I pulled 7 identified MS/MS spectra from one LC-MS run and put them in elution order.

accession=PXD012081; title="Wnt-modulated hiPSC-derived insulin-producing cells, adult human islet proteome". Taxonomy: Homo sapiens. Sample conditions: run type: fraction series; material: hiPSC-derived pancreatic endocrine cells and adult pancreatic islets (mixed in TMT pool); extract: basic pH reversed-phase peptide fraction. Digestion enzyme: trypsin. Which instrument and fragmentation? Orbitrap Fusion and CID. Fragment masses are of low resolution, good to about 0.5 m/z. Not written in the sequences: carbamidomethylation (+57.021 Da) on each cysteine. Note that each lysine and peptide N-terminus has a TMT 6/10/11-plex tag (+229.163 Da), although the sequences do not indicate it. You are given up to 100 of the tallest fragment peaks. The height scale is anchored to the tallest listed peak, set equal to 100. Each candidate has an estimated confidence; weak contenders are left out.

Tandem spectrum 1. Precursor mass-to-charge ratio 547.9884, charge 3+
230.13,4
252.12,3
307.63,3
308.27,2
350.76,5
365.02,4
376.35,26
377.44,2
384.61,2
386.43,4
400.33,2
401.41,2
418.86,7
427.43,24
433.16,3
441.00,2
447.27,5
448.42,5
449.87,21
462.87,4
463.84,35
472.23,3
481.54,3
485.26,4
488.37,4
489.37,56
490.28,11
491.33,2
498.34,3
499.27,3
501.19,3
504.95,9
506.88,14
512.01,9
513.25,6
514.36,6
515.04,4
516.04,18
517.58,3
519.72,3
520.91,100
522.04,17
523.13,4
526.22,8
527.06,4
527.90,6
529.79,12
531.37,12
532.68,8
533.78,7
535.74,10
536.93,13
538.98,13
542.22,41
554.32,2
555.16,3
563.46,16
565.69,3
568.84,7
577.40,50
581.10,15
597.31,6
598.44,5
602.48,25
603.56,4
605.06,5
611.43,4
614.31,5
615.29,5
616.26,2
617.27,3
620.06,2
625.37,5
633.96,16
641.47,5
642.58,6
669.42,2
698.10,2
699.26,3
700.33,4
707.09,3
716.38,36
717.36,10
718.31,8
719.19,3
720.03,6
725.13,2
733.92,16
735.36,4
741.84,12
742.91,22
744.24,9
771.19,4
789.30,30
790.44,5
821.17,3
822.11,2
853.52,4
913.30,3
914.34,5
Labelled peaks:
- 376.35: y1 +K
- 602.48: y3 +IL
- 716.38: y4 +N
- 853.52: y5 +H
- 427.43: y5(2+)
- 617.27: b3 +CVQ
- 789.30: b5 +TA
- 463.84: b6(2+) +H
- 520.91: b7(2+) +N
- 633.96: b9(2+) +IL
- 512.01: b7-H2O(2+)
- 489.37: y2 or b2
- 577.40: y8(2+) or b8(2+)
- 542.22: prec-H2O(3+)
- 377.44: y1 isotope
- 603.56: y3 isotope
- 717.36: y4 isotope
- 790.44: b5 isotope
Leading candidate: CVQTAHNILK
Probability: 99%
Theoretical neutral mass: 1640.9438 Da | Precursor mass error: -0.3 ppm | Explained intensity: 49% | Bonds covered: 5 of 9

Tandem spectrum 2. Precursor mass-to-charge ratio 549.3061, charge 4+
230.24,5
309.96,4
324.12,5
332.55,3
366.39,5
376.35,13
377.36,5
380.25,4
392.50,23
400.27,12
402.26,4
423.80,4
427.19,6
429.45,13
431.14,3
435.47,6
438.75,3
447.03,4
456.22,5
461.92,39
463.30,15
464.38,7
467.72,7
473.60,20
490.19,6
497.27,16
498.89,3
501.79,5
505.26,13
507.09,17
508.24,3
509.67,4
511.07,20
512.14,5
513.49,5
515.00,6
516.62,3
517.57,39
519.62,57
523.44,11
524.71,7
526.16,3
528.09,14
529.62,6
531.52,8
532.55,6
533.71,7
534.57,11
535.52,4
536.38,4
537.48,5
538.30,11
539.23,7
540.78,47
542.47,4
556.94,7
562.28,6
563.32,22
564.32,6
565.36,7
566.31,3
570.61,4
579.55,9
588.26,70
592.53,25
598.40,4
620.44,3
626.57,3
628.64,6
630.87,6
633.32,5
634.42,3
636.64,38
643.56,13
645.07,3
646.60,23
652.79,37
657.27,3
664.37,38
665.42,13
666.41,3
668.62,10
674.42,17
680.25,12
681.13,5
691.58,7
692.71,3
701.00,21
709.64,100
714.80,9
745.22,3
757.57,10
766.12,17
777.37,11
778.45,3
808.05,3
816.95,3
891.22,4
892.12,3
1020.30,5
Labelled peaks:
- 402.26: y3 +NIR
- 565.36: y4 +Y
- 461.92: y5(2+) +K
- 519.62: y6(2+) +D
- 588.26: y7(2+) +H
- 392.50: y7(3+)
- 652.79: y8(2+) +E
- 709.64: y9(2+) +N
- 473.60: y9(3+)
- 766.12: y10(2+) +L
- 400.27: b2 +GI
- 563.32: b3 +Y
- 664.37: b4 +T
- 777.37: b5 +L
- 579.55: b8(2+) +NEH
- 674.42: b13(3+)
- 643.56: y8-H2O(2+)
- 511.07: b7(2+) or y10(3+)
- 564.32: b3 isotope
- 566.31: y4 isotope
- 665.42: b4 isotope
- 778.45: b5 isotope
Leading candidate: GIYTLNEHDKYNIR
Probability: 99%
Theoretical neutral mass: 2193.1948 Da | Precursor mass error: +0.2 ppm | Explained intensity: 46% | Bonds covered: 11 of 13

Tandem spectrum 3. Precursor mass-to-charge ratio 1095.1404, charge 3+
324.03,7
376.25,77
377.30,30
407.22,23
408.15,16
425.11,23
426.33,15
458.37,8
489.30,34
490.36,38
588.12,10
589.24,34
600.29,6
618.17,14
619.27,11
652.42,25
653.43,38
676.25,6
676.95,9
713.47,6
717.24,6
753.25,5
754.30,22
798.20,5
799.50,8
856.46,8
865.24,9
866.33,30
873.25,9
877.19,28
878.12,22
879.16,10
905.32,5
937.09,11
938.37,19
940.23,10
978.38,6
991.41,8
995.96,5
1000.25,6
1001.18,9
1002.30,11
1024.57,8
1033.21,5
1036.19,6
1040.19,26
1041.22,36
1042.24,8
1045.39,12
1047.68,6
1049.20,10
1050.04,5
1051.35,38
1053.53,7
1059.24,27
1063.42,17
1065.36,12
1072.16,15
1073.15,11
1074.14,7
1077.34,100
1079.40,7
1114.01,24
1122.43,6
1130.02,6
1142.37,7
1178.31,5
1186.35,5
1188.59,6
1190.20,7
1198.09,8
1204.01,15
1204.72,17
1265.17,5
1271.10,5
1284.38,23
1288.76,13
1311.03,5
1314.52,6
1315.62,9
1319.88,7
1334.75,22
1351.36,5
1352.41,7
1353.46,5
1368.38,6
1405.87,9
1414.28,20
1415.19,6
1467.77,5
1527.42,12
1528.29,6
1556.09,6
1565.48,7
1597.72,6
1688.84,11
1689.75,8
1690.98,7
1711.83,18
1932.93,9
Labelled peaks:
- 458.37: y4
- 618.17: y5 +C
- 717.24: y6 +V
- 877.19: y7 +C
- 589.24: y9(2+) +HY
- 1351.36: y11 +SS
- 676.25: y11(2+)
- 905.32: y15(2+)
- 938.37: y24(3+)
- 713.47: b4
- 873.25: b5 +C
- 1314.52: b10
- 1688.84: b13 +CVD
- 1932.93: b15 +ED
- 1122.43: b18(2+) +SSH
- 1204.01: b19(2+) +Y
- 1284.38: b20(2+) +C
- 1689.75: b13 isotope
Leading candidate: LEQLCQAGGQCVDEDSSHYCVCPEGR
Probability: 99%
Theoretical neutral mass: 3282.4001 Da | Precursor mass error: -0.2 ppm | Explained intensity: 16% | Bonds covered: 13 of 25

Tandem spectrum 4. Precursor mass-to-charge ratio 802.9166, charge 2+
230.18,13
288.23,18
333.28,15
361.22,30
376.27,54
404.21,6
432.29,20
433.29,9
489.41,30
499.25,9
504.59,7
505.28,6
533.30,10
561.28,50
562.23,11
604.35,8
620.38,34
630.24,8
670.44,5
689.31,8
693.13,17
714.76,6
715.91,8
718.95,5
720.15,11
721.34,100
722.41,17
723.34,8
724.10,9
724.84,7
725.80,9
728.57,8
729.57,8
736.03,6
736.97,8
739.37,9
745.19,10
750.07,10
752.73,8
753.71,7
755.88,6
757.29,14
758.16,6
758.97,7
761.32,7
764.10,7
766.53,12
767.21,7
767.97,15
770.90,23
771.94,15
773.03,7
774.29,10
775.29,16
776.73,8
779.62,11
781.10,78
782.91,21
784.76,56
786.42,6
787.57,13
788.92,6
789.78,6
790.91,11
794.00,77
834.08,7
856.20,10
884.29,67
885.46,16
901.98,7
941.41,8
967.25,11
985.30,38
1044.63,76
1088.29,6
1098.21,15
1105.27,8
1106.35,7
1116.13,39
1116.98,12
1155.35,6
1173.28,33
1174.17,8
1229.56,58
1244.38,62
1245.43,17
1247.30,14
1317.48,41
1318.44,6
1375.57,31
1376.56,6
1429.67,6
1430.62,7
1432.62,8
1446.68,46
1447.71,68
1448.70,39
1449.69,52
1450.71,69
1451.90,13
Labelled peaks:
- 376.27: y1 +K
- 489.41: y2 +L
- 620.38: y3 +M
- 1044.63: y6 +CYT
- 1173.28: y7 +E
- 1244.38: y8 +A
- 361.22: b1 +M
- 432.29: b2 +A
- 561.28: b3 +E
- 985.30: b6 +CYT
- 1229.56: b8 +ML
- 967.25: b6-H2O
- 333.28: a1
- 404.21: a2
- 533.30: a3
- 721.34: y4 or b4
- 884.29: y5 or b5
- 794.00: prec-H2O(2+)
- 562.23: b3 isotope
- 1174.17: y7 isotope
- 1245.43: y8 isotope
Leading candidate: MAECYTMLK
Probability: 99%
Theoretical neutral mass: 1603.8178 Da | Precursor mass error: +0.5 ppm | Explained intensity: 41% | Bonds covered: 6 of 8

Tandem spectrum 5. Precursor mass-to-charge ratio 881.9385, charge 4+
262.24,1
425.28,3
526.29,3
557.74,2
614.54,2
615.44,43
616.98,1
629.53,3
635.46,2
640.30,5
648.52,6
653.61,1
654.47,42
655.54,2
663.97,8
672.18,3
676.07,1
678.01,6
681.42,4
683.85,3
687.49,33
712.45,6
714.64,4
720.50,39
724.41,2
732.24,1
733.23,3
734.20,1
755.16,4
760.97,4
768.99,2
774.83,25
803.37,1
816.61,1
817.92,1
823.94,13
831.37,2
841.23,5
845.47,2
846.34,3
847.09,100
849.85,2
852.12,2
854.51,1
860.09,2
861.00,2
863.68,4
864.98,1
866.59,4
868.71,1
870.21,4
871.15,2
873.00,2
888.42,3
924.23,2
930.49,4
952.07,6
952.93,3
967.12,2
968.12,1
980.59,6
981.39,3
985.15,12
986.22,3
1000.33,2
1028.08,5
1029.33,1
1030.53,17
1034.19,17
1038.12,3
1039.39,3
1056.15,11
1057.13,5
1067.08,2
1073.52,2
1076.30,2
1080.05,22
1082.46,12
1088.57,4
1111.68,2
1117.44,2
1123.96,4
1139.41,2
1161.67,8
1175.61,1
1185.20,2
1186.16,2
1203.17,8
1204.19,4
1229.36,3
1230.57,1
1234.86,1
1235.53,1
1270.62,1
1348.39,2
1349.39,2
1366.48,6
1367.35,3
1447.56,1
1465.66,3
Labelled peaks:
- 640.30: y5
- 755.16: y6 +D
- 870.21: y7 +D
- 985.15: y8 +D
- 1056.15: y9 +A
- 1203.17: y10 +F
- 1366.48: y11 +Y
- 557.74: b8(2+)
- 1229.36: b9 +D
- 615.44: b9(2+)
- 888.42: b15(2+)
- 1030.53: b18(2+) +QGV
- 1080.05: b19(2+) +V
- 1161.67: b20(2+) +Y
- 967.12: y8-H2O
- 1038.12: y9-H2O
- 1185.20: y10-H2O
- 1349.39: y11-NH3
- 871.15: y7 isotope
- 968.12: y8-H2O isotope
- 986.22: y8 isotope
- 1057.13: y9 isotope
- 1204.19: y10 isotope
- 1367.35: y11 isotope
Leading candidate: GGAVGGEKDPPPPGTQGVVYFADDDNTYSR
Probability: 99%
Theoretical neutral mass: 3523.7261 Da | Precursor mass error: -0.4 ppm | Explained intensity: 28% | Bonds covered: 11 of 29

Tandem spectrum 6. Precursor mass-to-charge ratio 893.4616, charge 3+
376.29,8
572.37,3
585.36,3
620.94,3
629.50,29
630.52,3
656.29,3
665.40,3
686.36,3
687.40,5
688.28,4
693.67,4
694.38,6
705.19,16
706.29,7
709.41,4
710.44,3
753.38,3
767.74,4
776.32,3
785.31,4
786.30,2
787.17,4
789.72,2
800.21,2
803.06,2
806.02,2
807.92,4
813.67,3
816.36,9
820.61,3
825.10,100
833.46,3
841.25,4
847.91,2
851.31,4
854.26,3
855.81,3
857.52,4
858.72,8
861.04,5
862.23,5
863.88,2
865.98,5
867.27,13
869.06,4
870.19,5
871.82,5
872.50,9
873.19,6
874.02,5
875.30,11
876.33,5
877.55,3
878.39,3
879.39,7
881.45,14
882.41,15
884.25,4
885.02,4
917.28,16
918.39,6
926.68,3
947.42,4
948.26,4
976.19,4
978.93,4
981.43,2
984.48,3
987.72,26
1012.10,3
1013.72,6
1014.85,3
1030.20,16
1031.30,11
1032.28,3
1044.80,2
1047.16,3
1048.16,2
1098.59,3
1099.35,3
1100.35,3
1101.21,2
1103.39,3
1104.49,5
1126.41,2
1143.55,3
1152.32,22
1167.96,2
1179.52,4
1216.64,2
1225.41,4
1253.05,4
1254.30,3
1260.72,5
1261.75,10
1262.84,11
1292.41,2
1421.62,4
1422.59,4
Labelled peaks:
- 376.29: y3 +NSR
- 705.19: y6 +LTD
- 917.28: y8 +PD
- 1030.20: y9 +I
- 1292.41: y11 +FD
- 1421.62: y12 +E
- 585.36: b3 +NQL
- 656.29: b4 +A
- 785.31: b5 +E
- 629.50: b7(2+) +KD
- 825.10: b10(2+) +EFD
- 881.45: b11(2+) +I
- 987.72: b13(2+) +PD
- 1152.32: b16(2+) +LTD
- 872.50: b11-H2O(2+)
- 816.36: b10-NH3(2+) or b10-H2O(2+)
- 706.29: y6 isotope
- 786.30: b5 isotope
- 918.39: y8 isotope
- 1031.30: y9 isotope
- 1422.59: y12 isotope
Leading candidate: NQLAEKDEFDIPDLTDNSR
Probability: 99%
Theoretical neutral mass: 2677.3601 Da | Precursor mass error: +1.1 ppm | Explained intensity: 49% | Bonds covered: 9 of 18

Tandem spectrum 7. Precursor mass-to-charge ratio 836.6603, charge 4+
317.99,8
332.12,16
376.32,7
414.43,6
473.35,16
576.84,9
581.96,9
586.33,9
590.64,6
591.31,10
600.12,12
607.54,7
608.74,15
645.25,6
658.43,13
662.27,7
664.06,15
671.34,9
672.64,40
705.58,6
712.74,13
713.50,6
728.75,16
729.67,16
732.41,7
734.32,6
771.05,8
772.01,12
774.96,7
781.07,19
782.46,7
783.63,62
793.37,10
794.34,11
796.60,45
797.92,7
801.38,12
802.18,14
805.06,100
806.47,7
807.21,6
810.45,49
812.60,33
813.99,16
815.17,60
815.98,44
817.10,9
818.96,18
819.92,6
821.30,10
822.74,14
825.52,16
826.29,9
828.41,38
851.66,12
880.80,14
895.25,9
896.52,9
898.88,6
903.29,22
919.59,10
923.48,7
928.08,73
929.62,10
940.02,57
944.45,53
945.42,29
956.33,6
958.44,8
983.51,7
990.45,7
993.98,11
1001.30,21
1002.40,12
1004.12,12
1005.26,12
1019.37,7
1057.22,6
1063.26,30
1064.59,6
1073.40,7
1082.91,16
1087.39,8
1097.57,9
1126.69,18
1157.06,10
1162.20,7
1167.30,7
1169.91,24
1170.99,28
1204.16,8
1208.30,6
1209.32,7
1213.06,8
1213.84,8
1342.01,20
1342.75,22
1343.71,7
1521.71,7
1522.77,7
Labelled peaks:
- 793.37: y6
- 1521.71: y13
- 944.45: y16(2+) +PLR
- 1001.30: y17(2+) +L
- 1082.91: y18(2+) +Y
- 1169.91: y20(2+) +SS
- 1213.06: y21(2+) +S
- 1342.01: y23(2+) +PC
- 662.27: b3 +RFE
- 919.59: b5 +PC
- 672.64: b9(2+)
- 1004.12: b15(2+)
- 1170.99: b18(2+) +EGF
- 781.07: b18(3+)
- 1204.16: y21-H2O(2+)
- 712.74: y12(2+) or b16(3+)
- 1522.77: y13 isotope
Leading candidate: RFEPCSSSYLPLRPSEGFPNYCTPPR
Probability: 99%
Theoretical neutral mass: 3342.6117 Da | Precursor mass error: +0.1 ppm | Explained intensity: 19% | Bonds covered: 10 of 25